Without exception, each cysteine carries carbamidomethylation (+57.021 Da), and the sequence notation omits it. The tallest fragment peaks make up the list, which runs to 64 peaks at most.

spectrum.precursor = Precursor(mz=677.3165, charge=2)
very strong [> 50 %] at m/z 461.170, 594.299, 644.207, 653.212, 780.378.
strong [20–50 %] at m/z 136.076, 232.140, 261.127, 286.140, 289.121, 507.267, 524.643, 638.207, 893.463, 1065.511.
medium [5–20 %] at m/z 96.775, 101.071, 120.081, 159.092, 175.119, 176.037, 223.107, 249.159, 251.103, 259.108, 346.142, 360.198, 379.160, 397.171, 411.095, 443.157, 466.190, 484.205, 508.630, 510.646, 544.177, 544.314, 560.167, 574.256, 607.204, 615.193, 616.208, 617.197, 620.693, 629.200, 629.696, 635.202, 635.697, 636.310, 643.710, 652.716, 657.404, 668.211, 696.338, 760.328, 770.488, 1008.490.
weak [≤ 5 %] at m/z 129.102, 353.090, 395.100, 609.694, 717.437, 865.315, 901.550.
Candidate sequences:
1. [+27.9949]-M[+15.9949]LGDLWSFQGR | probable
Modifications: formylation on the N-terminus and oxidation on M1; Molecular formula: C60H88N16O18S; Precursor mass error: +0.1 ppm; Explained intensity: 54%; Order taken from the database: none
Fragment annotation: 101.071: imm Q, 120.081: imm F, 159.092: imm W, 175.119: y1, 176.037: b1, 232.140: y2, 261.127: a2, 286.140: int LGD, 289.121: b2, 346.142: b3, 360.198: y3, 397.171: b4-CH4SO, 443.157: b4-H2O, 461.170: b4, 507.267: y4, 574.256: b5, 594.299: y5, 696.338: b6-CH4SO, 760.328: b6, 780.378: y6, 893.463: y7, 1008.490: y8, 1065.511: y9

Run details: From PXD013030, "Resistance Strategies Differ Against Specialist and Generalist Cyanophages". The sample was digested using trypsin. The instrument in this experiment was Q Exactive; ions were fragmented by HCD.